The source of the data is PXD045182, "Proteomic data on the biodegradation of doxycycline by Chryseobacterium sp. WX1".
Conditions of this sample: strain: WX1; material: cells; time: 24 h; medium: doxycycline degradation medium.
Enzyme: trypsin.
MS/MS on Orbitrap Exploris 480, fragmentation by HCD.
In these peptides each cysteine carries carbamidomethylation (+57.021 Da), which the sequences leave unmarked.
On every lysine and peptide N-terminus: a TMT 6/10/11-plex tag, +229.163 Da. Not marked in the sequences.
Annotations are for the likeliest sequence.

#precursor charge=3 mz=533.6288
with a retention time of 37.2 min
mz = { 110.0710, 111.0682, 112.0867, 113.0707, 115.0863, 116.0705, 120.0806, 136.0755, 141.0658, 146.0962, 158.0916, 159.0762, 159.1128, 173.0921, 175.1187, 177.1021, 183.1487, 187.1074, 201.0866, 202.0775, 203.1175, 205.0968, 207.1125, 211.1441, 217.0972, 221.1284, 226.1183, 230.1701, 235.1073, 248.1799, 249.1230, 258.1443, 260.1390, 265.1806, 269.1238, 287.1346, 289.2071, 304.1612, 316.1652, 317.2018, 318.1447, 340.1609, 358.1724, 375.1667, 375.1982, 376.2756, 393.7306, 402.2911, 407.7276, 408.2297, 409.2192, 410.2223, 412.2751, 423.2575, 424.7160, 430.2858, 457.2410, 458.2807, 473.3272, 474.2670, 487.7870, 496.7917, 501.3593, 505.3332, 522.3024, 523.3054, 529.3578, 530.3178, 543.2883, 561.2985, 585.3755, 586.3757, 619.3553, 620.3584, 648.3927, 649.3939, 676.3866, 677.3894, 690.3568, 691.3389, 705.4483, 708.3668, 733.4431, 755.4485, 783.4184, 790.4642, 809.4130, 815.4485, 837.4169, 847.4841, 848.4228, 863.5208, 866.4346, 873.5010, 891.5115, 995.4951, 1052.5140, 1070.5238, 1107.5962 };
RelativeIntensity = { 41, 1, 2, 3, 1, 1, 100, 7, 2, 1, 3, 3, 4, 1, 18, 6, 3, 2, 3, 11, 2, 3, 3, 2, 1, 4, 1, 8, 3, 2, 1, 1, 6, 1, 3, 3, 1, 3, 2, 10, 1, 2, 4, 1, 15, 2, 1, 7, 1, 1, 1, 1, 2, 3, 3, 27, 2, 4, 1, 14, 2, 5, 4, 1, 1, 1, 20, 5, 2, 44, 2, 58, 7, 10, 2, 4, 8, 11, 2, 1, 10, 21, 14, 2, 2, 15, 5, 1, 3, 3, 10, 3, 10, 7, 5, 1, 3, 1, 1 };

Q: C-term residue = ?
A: The residue is arginine (R).

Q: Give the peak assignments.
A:
| m/z | ion |
|---|---|
| 112.09 | immonium R-NH3 |
| 120.08 | immonium F |
| 141.07 | internal GT-H2O |
| 158.09 | y1-NH3 |
| 159.08 | internal GT |
| 159.11 | internal SV-CO |
| 173.09 | internal AE-CO |
| 175.12 | y1 |
| 177.10 | internal GF-CO |
| 187.11 | internal SV |
| 201.09 | internal AE |
| 205.10 | internal GF |
| 207.11 | internal FS-CO |
| 217.10 | internal FS-H2O |
| 221.13 | internal TF-CO |
| 230.17 | cleaved tag |
| 235.11 | internal FS |
| 249.12 | internal TF |
| 258.14 | internal SVA |
| 287.13 | y2-NH3 |
| 289.21 | a1 |
| 304.16 | y2 |
| 317.20 | b1 |
| 358.17 | y3-NH3 |
| 375.20 | y3 |
| 402.29 | a2 |
| 412.28 | b2-H2O |
| 424.72 | y8-H2O++ |
| 430.29 | b2 |
| 457.24 | y4-NH3 |
| 474.27 | y4 |
| 501.36 | a3 |
| 529.36 | b3 |
| 543.29 | y5-H2O |
| 561.30 | y5 |
| 586.38 | b4 |
| 690.36 | y6-H2O |
| 691.34 | y6-NH3 |
| 705.45 | a5 |
| 708.37 | y6 |
| 733.44 | b5 |
| 790.46 | b6 |
| 809.41 | y7 |
| 848.42 | y8-H2O |
| 863.52 | a7 |
| 866.43 | y8 |
| 873.50 | b7-H2O |
| 891.51 | b7 |
| 995.50 | y9-H2O |
| 1052.51 | y10-H2O |
| 1070.52 | y10 |
| 1107.60 | b9-H2O |

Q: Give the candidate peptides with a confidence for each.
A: SLVGFGTFSVAER, 99%